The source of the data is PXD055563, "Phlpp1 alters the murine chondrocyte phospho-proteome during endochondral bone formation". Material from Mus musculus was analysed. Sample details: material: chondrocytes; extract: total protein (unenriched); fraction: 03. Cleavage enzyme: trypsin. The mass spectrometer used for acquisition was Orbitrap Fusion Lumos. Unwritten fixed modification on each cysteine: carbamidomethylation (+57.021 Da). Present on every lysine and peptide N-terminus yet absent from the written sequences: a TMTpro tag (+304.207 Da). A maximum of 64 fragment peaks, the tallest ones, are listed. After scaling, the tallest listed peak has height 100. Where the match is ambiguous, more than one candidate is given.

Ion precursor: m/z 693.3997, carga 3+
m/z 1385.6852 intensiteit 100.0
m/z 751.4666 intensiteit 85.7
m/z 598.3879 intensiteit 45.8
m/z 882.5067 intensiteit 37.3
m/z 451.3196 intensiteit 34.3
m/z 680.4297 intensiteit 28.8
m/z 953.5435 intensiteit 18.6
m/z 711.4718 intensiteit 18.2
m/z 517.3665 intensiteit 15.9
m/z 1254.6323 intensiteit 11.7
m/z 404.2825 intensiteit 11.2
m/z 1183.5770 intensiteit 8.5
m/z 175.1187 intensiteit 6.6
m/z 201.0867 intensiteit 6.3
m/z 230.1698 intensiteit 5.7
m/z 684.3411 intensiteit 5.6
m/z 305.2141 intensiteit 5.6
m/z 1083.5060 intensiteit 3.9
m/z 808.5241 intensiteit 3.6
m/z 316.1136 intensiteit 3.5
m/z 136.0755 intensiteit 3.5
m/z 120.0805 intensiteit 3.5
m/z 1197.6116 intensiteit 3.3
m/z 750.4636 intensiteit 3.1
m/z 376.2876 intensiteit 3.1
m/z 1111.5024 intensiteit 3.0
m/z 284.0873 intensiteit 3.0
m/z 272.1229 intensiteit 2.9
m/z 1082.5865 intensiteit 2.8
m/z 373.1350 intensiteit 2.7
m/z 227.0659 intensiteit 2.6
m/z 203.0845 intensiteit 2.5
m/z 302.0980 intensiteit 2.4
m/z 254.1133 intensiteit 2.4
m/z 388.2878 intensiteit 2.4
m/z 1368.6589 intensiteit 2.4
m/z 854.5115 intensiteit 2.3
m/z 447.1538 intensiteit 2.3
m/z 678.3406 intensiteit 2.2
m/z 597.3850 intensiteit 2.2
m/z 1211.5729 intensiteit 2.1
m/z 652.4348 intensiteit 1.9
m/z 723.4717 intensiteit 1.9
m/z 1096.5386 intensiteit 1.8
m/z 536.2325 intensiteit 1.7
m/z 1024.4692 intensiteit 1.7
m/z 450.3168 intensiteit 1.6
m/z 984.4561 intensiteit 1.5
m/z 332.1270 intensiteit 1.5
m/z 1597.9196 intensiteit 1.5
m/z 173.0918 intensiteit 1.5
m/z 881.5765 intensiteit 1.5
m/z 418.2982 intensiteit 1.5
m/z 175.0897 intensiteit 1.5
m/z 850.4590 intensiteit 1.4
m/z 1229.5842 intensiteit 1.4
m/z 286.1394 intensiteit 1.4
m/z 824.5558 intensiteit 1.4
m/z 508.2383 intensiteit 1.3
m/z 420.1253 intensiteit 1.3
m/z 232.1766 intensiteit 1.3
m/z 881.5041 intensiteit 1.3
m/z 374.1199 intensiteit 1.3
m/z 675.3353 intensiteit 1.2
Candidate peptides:
#1 VIYAMAEDGLLFK 99%
PTMs: only the fixed ones | Calculated monoisotopic mass: 2077.1779 Da | Share of listed intensity explained: 67% | Bonds covered: 12 of 12 | Order taken from the database: none
What each peak is: y1 (451.3196), y2 (598.3879), y3 (711.4718), y4 (824.5558), y5 (881.5765), b1 (404.2825), b2 (517.3665), b3 (680.4297), b4 (751.4666), b5 (882.5067), b6 (953.5435), b7 (1082.5865), b8 (1197.6116), b9 (1254.6323), a1 (376.2876), a3 (652.4348), a4 (723.4717), a5 (854.5115), int AE-CO (173.0918), int AM-CO (175.0897), int AE (201.0867), int AM (203.0845), int EDG-H2O (284.0873), int DGL (286.1394), int EDG (302.0980), int AED (316.1136), int MAE (332.1270), int AEDG (373.1350), int MAED (447.1538), immonium F (120.0805), immonium Y (136.0755), tag ion (305.2141)